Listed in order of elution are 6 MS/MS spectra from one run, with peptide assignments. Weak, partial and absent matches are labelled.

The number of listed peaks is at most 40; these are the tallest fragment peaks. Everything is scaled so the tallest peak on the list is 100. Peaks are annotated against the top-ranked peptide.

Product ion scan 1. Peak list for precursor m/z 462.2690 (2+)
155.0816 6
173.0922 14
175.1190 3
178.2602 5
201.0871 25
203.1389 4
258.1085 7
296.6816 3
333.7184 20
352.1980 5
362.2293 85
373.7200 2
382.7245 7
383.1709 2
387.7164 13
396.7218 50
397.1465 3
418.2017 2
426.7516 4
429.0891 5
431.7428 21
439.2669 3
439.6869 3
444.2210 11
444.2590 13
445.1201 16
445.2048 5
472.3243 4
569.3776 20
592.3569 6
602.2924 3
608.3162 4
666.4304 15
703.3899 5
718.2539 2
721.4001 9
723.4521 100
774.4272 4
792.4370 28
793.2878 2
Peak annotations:
| m/z | ion |
|---|---|
| 203.1389 | y2 |
| 472.3243 | y4 |
| 569.3776 | y5 |
| 666.4304 | y6 |
| 333.7184 | y6++ |
| 723.4521 | y7 |
| 362.2293 | y7++ |
| 426.7516 | y8++ |
| 201.0871 | b2 |
| 258.1085 | b3 |
| 608.3162 | b6 |
| 721.4001 | b7 |
| 792.4370 | b8 |
| 396.7218 | b8++ |
| 703.3899 | b7-H2O |
| 352.1980 | b7-H2O++ |
| 774.4272 | b8-H2O |
| 387.7164 | b8-H2O++ |
| 173.0922 | a2 |
| 155.0816 | int. GP |
Best candidate: AEGPPRLAI [confident, 99%]
Modified residues: none
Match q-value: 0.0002
Species: Homo sapiens
Residues whose order the peaks leave open: none

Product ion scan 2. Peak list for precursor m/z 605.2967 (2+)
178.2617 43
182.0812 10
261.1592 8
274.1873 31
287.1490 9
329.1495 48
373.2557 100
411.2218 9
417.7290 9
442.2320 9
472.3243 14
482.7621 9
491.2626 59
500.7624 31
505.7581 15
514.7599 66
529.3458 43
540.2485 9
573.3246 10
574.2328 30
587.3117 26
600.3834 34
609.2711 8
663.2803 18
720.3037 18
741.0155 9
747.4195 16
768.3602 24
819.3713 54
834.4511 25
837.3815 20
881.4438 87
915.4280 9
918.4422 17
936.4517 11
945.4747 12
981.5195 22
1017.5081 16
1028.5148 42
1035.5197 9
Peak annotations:
| m/z | ion |
|---|---|
| 182.0812 | y1 |
| 329.1495 | y2 |
| 442.2320 | y3 |
| 945.4747 | y7 |
| 540.2485 | b4 |
| 768.3602 | b6 |
| 881.4438 | b7 |
| 1028.5148 | b8 |
| 514.7599 | b8++ |
| 505.7581 | b8-H2O++ |
Best candidate: YTM[Oxidation]KEVLFY [confident, 99%]
Modified residues: oxidation on M3
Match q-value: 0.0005
Species: Homo sapiens
Residues whose order the peaks leave open: Y1-T2, M3-K4, E5-V6
Probable co-eluting peptide: EVFSM[Oxidation]AGVVVR, charge 2, m/z 605.32; its peaks: y2 274.1873, y3 373.2557, y4 472.3243, y5 529.3458, y6 600.3834, y7 747.4195, y8 834.4511, b8 837.3815, b9 936.4517, y9 981.5195, b10 1035.5197

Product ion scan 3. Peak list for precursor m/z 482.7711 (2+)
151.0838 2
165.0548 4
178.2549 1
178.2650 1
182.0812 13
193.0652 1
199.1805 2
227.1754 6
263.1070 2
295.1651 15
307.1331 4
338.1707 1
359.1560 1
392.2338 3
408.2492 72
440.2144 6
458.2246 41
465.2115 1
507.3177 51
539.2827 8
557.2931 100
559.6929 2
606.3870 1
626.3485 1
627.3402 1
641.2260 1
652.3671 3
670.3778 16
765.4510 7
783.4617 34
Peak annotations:
| m/z | ion |
|---|---|
| 182.0812 | y1 |
| 295.1651 | y2 |
| 408.2492 | y3 |
| 507.3177 | y4 |
| 606.3870 | y5 |
| 359.1560 | b4 |
| 458.2246 | b5 |
| 557.2931 | b6 |
| 670.3778 | b7 |
| 783.4617 | b8 |
| 440.2144 | b5-H2O |
| 539.2827 | b6-H2O |
| 652.3671 | b7-H2O |
| 765.4510 | b8-H2O |
| 199.1805 | int. IL-CO |
| 227.1754 | int. IL |
Best candidate: ATADVVILY [confident, 98%]
Modified residues: none
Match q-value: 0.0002
Species: Homo sapiens
Residues whose order the peaks leave open: A1-D4

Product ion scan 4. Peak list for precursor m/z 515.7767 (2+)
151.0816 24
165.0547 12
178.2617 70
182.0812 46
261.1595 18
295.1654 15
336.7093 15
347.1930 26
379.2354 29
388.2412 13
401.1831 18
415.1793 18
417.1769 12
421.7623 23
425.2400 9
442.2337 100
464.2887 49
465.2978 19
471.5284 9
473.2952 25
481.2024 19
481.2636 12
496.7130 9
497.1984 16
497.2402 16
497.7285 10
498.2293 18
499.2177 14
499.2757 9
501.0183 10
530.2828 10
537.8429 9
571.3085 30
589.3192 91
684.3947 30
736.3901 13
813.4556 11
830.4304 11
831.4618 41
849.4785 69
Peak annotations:
| m/z | ion |
|---|---|
| 182.0812 | y1 |
| 295.1654 | y2 |
| 442.2337 | y3 |
| 830.4304 | y7 |
| 589.3192 | b6 |
| 736.3901 | b7 |
| 849.4785 | b8 |
| 571.3085 | b6-H2O |
| 831.4618 | b8-H2O |
| 261.1595 | int. FL |
Best candidate: TVTSTVFLY [confident, 99%]
Modified residues: none
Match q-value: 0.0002
Species: Homo sapiens
Residues whose order the peaks leave open: T1-V2, T3-V6

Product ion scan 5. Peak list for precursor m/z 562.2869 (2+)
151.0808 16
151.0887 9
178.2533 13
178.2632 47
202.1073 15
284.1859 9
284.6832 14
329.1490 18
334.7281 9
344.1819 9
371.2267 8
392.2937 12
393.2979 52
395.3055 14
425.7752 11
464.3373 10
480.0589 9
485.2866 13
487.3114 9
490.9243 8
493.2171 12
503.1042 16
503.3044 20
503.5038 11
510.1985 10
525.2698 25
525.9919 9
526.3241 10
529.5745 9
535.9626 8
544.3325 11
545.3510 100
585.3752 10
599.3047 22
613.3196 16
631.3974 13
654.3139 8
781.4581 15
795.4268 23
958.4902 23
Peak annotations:
| m/z | ion |
|---|---|
| 329.1490 | y2 |
| 525.2698 | y4 |
| 654.3139 | y5 |
| 599.3047 | b5 |
| 795.4268 | b7 |
| 958.4902 | b8 |
Best candidate: NEIIEPVYF [confident, 99%]
Modified residues: none
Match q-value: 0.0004
Species: Homo sapiens
Residues whose order the peaks leave open: N1-I4, P6-V7

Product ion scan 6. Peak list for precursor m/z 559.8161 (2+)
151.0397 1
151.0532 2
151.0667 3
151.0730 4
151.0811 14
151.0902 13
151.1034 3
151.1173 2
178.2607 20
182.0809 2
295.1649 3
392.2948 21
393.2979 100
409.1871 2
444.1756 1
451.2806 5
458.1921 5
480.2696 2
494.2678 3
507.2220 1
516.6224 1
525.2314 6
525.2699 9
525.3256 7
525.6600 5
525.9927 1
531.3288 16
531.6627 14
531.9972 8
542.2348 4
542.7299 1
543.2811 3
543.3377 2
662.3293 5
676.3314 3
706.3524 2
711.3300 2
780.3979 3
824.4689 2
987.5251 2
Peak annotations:
| m/z | ion |
|---|---|
| 182.0809 | y1 |
| 295.1649 | y2 |
| 780.3979 | y6 |
| 525.3256 | b4 |
| 824.4689 | b7 |
Best candidate: KIPWDALIY [likely, 70%]

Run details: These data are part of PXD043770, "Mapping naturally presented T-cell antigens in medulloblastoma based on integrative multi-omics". The specimen is from Homo sapiens. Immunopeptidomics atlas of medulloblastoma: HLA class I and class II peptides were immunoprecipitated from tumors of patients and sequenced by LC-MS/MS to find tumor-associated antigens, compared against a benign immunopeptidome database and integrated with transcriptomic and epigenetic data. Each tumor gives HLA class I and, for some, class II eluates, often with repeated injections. Recorded for this sample: material: brain tumor tissue; clinical group: medulloblastoma; extract: HLA class I immunoprecipitation (W6/32). The peptides were analyzed without enzymatic digestion. Instrument: Orbitrap Fusion Lumos, CID.